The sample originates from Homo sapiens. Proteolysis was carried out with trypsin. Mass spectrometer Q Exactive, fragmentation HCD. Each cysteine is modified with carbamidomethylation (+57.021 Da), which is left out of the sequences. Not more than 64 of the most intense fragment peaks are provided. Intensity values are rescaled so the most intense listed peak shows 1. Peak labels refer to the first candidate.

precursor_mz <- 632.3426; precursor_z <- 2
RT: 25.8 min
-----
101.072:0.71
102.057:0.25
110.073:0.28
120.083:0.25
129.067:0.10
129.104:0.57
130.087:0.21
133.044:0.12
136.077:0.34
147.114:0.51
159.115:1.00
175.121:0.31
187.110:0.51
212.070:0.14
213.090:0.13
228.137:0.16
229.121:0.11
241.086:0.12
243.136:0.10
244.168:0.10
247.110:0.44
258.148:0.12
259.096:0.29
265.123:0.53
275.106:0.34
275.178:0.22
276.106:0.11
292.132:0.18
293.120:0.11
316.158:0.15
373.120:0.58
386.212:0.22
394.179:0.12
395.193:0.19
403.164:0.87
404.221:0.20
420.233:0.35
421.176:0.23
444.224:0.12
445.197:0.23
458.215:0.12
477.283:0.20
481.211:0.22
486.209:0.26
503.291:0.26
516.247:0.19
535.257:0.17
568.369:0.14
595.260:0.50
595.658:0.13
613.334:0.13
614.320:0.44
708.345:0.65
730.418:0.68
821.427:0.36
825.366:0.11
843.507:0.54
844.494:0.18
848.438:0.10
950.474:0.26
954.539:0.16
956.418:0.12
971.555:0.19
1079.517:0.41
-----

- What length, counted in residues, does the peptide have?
  The peptide has 10 residues.

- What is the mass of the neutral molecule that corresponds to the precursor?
  (m/z − 1.00728) × 2 = 1262.671 Da.

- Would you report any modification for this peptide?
  Modifications to report: none.

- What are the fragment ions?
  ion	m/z
y1 +K	147.11
y2 +Q	275.18
y3 +E	404.22
y4 +V	503.29
y6 +VQ	730.42
y7 +L	843.51
y8 +Q	971.56
b2 +EY	293.12
b3 +Q	421.18
y1-H2O	129.10
y1-NH3	130.09
y2-NH3	258.15
y3-H2O	386.21
y5-H2O	613.33
y5-NH3	614.32
y8-NH3	954.54
y8-H2O++	477.28
b2-H2O	275.11
b3-H2O	403.16
b4-H2O	516.25
a1	102.06
a2	265.12
immonium Q	101.07
immonium Y	136.08

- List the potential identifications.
  1. EYQLVQVEQK (secure)

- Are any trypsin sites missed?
  No, none.